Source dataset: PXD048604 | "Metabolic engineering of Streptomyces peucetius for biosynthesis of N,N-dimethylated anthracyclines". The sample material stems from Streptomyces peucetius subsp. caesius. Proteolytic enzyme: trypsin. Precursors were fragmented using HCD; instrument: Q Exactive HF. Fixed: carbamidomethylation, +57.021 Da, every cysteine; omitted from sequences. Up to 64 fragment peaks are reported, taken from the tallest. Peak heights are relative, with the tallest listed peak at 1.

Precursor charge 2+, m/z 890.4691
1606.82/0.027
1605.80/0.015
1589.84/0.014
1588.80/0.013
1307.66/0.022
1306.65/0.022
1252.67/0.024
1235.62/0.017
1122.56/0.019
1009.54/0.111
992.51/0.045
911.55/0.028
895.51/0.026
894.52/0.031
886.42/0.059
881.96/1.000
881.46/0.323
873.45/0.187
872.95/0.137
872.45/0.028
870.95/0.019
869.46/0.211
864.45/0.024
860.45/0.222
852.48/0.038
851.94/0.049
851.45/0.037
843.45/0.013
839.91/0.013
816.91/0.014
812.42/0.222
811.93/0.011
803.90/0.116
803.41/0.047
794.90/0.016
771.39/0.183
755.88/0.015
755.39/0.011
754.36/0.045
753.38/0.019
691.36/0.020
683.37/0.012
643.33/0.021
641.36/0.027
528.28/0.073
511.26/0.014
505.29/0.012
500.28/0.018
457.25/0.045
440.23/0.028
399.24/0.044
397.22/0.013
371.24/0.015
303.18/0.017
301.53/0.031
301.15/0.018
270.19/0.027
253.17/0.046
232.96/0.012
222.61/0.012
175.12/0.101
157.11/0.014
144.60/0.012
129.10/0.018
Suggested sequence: IREELPRDQWPANR
How sure: high
Other candidates: none
Precursor mass error: +3.4 ppm
Bonds covered: 9 of 13
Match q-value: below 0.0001
Protein: Siderophore-interacting protein (OGH68_06785, A0ABY6I2I9)
Residues: 73-86
Order not shown by the fragments: I1-R2, P6-R7, P11-N13
Ion assignments: 157.11 is y1-H2O; 175.12 is y1; 253.17 is b2-NH3; 270.19 is b2; 371.24 is a3; 399.24 is b3; 440.23 is y4-NH3; 457.25 is y4; 500.28 is a4; 511.26 is b4-NH3; 528.28 is b4; 641.36 is b5; 643.33 is y5; 691.36 is y11^2; 754.36 is y6-NH3; 755.88 is y12^2; 771.39 is y6; 794.90 is b13-NH3^2; 803.41 is b13^2; 881.46 is precursor-H2O^2; 881.96 is precursor-NH3^2; 886.42 is y7; 894.52 is b7; 992.51 is b8-NH3; 1009.54 is b8; 1122.56 is y9-NH3; 1235.62 is y10-NH3; 1252.67 is y10; 1306.65 is b10-NH3; 1307.66 is b10-NH3 isotope; 1588.80 is b13-NH3; 1605.80 is b13; 1606.82 is b13 isotope